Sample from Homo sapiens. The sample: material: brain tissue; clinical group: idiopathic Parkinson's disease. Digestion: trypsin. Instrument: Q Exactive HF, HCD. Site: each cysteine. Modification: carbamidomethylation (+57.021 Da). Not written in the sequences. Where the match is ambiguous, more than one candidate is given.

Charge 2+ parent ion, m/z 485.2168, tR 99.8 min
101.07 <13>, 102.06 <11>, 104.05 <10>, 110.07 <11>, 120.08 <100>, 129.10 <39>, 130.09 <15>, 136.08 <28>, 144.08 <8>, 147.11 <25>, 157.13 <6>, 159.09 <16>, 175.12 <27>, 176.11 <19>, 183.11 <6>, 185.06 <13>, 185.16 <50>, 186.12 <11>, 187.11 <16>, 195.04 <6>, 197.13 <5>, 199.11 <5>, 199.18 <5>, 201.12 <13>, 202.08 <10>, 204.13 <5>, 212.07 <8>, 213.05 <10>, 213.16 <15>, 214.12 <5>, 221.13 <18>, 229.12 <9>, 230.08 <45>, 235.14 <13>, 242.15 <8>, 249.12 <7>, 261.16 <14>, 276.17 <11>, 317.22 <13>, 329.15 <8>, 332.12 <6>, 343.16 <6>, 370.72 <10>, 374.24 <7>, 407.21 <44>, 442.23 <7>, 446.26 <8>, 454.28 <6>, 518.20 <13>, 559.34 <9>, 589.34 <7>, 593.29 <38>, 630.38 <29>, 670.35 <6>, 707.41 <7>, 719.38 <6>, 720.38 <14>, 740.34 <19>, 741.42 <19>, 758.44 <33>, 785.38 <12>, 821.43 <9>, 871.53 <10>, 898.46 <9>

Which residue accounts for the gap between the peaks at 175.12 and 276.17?
With a residue mass of 101.05, threonine (T) matches the gap of 101.05.

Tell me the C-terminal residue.
Arginine (R)

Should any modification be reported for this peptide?
No, none.

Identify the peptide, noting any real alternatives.
DNFWMTR [near certain]

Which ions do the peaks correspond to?
imm F = 120.08; b(2) = 230.08; y(3) = 407.21; y(4) = 593.29; y(1) = 175.12; imm W = 159.09; y(2) = 276.17; imm M = 104.05; b(2)-NH3 = 213.05; a(2) = 202.08; b(2)-H2O = 212.07
Likely also present: VLQALEGLK, charge 2, m/z 485.80; its peaks: y(1) = 147.11; b(2) = 213.16; y(3) = 317.22; y(4) = 446.26; y(5) = 559.34; y(6) = 630.38; y(7) = 758.44; y(8) = 871.53